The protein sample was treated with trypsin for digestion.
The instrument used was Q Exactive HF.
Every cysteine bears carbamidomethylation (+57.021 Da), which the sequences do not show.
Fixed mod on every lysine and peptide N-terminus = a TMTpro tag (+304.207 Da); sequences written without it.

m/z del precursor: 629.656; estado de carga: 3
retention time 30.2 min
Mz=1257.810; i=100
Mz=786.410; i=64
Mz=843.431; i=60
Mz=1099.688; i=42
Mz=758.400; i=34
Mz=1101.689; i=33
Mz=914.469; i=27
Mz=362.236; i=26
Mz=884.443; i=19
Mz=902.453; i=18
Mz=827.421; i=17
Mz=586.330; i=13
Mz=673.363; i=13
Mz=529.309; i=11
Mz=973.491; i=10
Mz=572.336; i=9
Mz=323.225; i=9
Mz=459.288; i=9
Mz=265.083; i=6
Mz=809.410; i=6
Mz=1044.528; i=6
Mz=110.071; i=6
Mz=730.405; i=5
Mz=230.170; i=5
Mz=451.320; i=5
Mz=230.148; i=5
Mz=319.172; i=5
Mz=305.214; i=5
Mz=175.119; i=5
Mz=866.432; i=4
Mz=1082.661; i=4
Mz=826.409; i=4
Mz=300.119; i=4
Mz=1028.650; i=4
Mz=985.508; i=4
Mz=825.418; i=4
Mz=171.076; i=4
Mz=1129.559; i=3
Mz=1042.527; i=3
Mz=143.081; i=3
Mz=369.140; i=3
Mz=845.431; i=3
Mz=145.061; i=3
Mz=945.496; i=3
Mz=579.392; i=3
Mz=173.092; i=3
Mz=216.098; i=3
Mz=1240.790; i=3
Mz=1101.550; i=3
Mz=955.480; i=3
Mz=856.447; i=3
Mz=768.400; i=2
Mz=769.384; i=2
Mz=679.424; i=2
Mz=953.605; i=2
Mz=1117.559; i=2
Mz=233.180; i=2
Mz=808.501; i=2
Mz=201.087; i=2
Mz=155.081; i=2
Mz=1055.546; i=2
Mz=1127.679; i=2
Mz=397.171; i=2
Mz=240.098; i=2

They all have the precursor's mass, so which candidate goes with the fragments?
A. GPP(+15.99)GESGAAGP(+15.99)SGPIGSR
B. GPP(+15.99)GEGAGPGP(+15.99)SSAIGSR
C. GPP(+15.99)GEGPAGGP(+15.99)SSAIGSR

Candidate A. Ion types: b and y; matched: 20 for A, 7 for B and 7 for C.

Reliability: 0.90
Assigned peaks: y1 = 175.119, y3 = 319.172, y5 = 529.309, y6 = 586.330, y7 = 673.363, y8 = 786.410, y9 = 843.431, y10 = 914.469, y11 = 985.508, y12 = 1042.527, y13 = 1129.559, b1 = 362.236, b2 = 459.288, b3 = 572.336, b5 = 758.400, b6 = 845.431, b7 = 902.453, b8 = 973.491, b9 = 1044.528, b10 = 1101.550, y8-H2O = 768.400, y8-NH3 = 769.384, y9-H2O = 825.418, y9-NH3 = 826.409, b6-H2O = 827.421, b7-H2O = 884.443, b8-H2O = 955.480, a5 = 730.405, a8 = 945.496, int. AA = 143.081, int. SG = 145.061, int. GP = 155.081, int. P(+15.99)G = 171.076, int. P(+15.99)S-CO = 173.092, int. P(+15.99)S = 201.087, int. SGA = 216.098, int. P(+15.99)GE = 300.119, int. PP(+15.99)GE = 397.171, tag ion = 305.214